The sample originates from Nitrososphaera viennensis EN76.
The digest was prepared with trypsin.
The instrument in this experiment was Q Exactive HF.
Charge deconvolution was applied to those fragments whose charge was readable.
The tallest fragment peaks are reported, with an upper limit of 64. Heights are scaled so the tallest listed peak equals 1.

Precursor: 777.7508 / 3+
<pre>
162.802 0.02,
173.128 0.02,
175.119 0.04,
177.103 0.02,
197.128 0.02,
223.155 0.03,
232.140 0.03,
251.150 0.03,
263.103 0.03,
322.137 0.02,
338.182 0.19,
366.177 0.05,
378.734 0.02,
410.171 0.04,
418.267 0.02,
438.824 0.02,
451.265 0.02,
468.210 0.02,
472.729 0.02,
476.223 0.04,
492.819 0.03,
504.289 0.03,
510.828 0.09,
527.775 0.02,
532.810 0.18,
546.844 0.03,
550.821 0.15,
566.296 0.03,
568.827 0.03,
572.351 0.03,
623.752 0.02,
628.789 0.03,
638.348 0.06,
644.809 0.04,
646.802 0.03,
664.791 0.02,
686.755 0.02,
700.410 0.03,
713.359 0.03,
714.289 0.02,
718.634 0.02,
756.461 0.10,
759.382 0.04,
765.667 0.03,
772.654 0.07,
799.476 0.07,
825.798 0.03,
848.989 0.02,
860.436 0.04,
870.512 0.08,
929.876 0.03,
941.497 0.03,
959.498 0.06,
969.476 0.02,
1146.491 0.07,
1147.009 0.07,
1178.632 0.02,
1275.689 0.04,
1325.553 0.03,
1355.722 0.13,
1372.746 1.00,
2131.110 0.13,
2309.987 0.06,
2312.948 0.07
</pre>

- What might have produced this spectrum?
  TVHIDFFVPPGNHAVQIQGVR [99%]

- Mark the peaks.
  y(1) +R = 175.119 | y(5) = 572.351 | y(6) +Q = 700.410 | y(7) +V = 799.476 | y(8) +A = 870.512 | y(9)++ +H = 504.289 | y(11) +GN = 1178.632 | y(12) +P = 1275.689 | y(12)++ = 638.348 | y(13) +P = 1372.746 | y(19) = 2131.110 | b(3) +TVH = 338.182 | b(4) +I = 451.265 | b(5) +D = 566.296 | b(6) +F = 713.359 | b(7) +F = 860.436 | b(8) +V = 959.498 | y(13)-NH3 = 1355.722 | b(8)-H2O = 941.497 | a(2) = 173.128 | internal VP = 197.128 | internal HI-CO = 223.155 | internal HI = 251.150 | internal DF = 263.103 | internal HID = 366.177 | internal DFF = 410.171

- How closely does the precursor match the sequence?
  The calculated m/z is 777.7501, so the error is +0.9 ppm.

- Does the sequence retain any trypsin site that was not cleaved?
  Zero.